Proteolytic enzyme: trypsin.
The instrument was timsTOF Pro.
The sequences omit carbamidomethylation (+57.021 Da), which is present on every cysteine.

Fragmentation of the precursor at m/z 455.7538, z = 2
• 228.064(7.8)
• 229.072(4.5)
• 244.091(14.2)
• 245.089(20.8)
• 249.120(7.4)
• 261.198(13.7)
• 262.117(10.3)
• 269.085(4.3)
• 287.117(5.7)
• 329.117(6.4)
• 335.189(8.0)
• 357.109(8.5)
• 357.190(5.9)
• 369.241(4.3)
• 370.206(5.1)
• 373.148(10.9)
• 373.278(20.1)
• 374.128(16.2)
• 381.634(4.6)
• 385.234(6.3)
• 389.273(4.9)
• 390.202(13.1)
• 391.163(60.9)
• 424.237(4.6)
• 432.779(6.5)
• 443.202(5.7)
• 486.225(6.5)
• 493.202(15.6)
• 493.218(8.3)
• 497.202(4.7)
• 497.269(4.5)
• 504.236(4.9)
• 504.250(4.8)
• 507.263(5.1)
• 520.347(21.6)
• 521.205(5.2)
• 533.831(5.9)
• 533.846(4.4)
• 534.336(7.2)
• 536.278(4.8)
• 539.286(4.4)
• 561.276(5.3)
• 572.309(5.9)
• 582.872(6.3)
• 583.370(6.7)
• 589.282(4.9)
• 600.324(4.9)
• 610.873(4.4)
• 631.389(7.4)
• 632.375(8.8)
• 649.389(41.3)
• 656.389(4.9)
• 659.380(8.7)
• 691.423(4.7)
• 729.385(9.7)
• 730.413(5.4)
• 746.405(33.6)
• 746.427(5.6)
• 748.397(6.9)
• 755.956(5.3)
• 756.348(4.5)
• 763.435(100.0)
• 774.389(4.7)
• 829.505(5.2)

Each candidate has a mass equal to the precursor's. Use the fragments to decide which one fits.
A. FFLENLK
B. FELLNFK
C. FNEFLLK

C. A count of matched b and y ions gives 1 for A, 2 for B and 6 for C.

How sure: fairly high, 95%
Fragment assignments: y6 = 763.435, b3 = 391.163, y5 = 649.389, y6-NH3 = 746.405, y4 = 520.347, b2-NH3 = 245.089, y3 = 373.278, b3-NH3 = 374.128, internal NE = 244.091, internal EFL = 390.202, b3-H2O = 373.148, b2 = 262.117, y5-H2O = 631.389, b4-NH3 = 521.205